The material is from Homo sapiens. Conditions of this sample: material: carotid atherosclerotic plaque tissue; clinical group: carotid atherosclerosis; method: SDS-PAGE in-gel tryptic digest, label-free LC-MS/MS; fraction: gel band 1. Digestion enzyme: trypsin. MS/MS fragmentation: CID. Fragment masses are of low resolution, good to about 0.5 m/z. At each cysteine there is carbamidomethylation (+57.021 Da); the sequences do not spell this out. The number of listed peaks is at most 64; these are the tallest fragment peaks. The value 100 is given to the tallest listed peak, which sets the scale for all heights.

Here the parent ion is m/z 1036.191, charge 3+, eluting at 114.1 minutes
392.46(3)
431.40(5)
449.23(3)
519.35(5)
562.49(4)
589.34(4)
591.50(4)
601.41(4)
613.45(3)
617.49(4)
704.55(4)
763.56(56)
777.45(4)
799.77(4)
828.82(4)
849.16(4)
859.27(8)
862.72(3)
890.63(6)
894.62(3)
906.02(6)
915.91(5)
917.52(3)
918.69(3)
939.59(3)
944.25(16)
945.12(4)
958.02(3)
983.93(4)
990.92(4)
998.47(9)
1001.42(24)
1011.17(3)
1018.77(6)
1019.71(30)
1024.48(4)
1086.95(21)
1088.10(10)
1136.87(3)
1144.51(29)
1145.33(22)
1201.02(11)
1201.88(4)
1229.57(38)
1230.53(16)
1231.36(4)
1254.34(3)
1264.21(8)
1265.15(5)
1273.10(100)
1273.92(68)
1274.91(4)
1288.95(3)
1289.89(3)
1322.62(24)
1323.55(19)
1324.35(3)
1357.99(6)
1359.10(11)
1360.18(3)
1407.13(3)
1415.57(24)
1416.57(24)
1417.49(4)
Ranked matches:
1) IYDAVSGIDTQIIYHKDESEN(+0.98)LLNQAR (prob. 0.35)
2) IYDAVSGIDTQ(+0.98)IIYHKDESENLLNQAR (prob. 0.10)
3) IYDAVSGIDTQIIYHKDESENLLN(+0.98)QAR (prob. 0.10)
4) something else (prob. 0.45)
Assigned peaks for the leading candidate: y22^2+ (1273.10), y19^3+ (763.56), y21^2+ (1229.57), y19^2+ (1144.51), y23^2+ (1322.62), y25^2+ (1415.57), y18^2+ (1086.95), y25^3+ (944.25), y20^2+ (1201.02), y26^3+ (998.47), y22-H2O^2+ (1264.21), y15^2+ (915.91), b5 (562.49), y5 (601.41)